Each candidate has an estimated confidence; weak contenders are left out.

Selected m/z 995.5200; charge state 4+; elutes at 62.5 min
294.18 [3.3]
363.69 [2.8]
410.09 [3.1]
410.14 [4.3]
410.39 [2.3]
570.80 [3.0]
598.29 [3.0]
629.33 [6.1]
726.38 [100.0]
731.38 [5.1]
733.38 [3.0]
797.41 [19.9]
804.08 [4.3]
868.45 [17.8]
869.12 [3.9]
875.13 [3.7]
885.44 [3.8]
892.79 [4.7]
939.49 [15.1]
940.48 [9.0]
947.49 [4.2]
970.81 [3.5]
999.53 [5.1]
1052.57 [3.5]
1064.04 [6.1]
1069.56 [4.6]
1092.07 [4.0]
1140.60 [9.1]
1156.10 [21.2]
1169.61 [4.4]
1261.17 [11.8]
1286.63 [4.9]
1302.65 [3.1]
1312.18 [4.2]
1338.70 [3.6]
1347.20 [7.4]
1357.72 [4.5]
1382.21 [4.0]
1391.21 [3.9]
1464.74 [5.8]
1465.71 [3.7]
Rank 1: SPHPAIQPLQAPQPAVHVQGQEPLTASM(+15.99)LAAAPPQEQK
Conf.: 90%
Other candidates: none found
Mods: oxidation on M28
Error: +2.2 ppm
Intensity explained: 71%
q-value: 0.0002
Organism: Mus musculus
Measured neutral mass: 3978.051 Da
Stretches of unproven order: S1-Q7, P8-Q10, P12-E22, P23-L24, T25-A26, S27-M28, P34-K38
Annotated peaks: 629.33 -> y5, 726.38 -> y6, 363.69 -> y6++, 797.41 -> y7, 868.45 -> y8, 939.49 -> y9, 1052.57 -> y10, 1286.63 -> y12, 970.81 -> y28+++, 731.38 -> b7, 1069.56 -> b10, 1140.60 -> b11, 570.80 -> b11++, 1156.10 -> b22++, 1261.17 -> b24++, 1347.20 -> b26++, 1338.70 -> b26-NH3++, 1382.21 -> b27-NH3++

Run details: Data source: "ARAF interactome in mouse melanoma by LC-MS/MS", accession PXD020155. The material is from Mus musculus. Experimental condition: strain: NRAS-mutated mouse melanoma cells; material: cultured melanoma cells; medium: HAM F-12 with 10% fetal bovine serum; extract: anti-ARAF immunoprecipitation, on-bead tryptic digest. Protein cleavage by trypsin. Spectra from Q Exactive HF-X, fragmentation method HCD.